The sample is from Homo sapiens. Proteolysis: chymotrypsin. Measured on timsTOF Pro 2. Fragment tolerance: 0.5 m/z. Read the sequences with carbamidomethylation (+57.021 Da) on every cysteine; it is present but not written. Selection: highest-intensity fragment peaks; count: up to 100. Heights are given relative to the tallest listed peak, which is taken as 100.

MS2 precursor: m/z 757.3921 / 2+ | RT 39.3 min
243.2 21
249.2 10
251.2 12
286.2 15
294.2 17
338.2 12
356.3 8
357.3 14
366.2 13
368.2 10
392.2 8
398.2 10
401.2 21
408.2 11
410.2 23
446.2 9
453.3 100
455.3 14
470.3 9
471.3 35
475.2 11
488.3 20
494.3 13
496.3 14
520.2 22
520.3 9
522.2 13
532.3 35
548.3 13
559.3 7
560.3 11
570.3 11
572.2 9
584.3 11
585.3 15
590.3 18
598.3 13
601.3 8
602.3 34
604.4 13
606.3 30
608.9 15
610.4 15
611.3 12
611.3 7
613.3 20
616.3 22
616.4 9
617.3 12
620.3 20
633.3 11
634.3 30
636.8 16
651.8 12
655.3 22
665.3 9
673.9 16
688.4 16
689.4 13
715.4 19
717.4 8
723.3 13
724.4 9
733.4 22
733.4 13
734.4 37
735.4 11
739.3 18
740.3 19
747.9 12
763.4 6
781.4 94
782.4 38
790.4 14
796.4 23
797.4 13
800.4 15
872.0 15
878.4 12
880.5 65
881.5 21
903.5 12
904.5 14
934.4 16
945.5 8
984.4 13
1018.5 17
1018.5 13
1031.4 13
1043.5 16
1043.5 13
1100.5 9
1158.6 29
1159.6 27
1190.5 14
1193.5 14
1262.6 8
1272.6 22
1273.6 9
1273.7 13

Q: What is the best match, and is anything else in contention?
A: ELLDYVGLDTTKF
Estimated confidence: almost certain, 99%
Close rivals: none found

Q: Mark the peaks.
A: 294.2 y2, 496.3 y4, 611.3 y5, 724.4 y6, 781.4 y7, 880.5 y8, 1043.5 y9, 522.2 y9(2+), 1158.6 y10, 243.2 b2, 356.3 b3, 471.3 b4, 634.3 b5, 733.4 b6, 790.4 b7, 903.5 b8, 1018.5 b9, 763.4 y7-H2O, 338.2 b3-H2O, 453.3 b4-H2O, 616.3 b5-H2O, 715.4 b6-H2O, 606.3 a5, 782.4 y7 M+1, 881.5 y8 M+1

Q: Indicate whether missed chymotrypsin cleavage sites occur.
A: 4, on the C-terminal side of L2, L3, Y5 and L8.

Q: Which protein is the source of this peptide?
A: Hydroxyacyl-coenzyme A dehydrogenase, mitochondrial (HADH, Q16836), residues 260 to 272.